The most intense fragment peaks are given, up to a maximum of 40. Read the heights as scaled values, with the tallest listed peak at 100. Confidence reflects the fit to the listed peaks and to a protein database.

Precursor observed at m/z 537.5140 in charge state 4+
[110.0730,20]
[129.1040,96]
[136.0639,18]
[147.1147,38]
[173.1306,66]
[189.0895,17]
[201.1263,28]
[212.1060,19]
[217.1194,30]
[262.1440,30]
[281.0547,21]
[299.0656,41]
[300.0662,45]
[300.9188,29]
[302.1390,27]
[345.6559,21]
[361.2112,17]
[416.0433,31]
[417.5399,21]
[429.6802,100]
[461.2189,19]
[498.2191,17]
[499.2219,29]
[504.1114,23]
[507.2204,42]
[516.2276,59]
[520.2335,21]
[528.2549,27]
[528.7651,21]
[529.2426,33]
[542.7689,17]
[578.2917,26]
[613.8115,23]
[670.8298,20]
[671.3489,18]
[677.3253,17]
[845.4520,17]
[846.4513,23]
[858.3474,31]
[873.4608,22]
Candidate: SHAHSTSVNAAMAAHNAQVDK
Chance of being right: 90%
PTMs: none
Theoretical neutral mass: 2145.9974 Da
Precursor mass error: +13.7 ppm
Matched intensity: 31%
Observed mass: 2146.027 Da
Residues the ladder does not order: S1-S5, T6-V8, M12-Q18
Fragment annotation:
129.1040 → y1-H2O
147.1147 → y1
262.1440 → y2
302.1390 → b6-H2O 2+
578.2917 → y11 2+
613.8115 → y12 2+
520.2335 → b5
345.6559 → b7-H2O 2+
110.0730 → imm(H)
670.8298 → y13 2+
461.2189 → b9 2+
361.2112 → y3
542.7689 → y10 2+

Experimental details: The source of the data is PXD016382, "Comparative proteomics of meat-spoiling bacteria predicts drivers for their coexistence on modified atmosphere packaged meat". Conditions of this sample: material: bacterial cells; medium: meat simulation medium; time: exponential growth phase. Peptides were generated by digestion with trypsin. MS instrument: Q Exactive HF-X | fragmentation: HCD.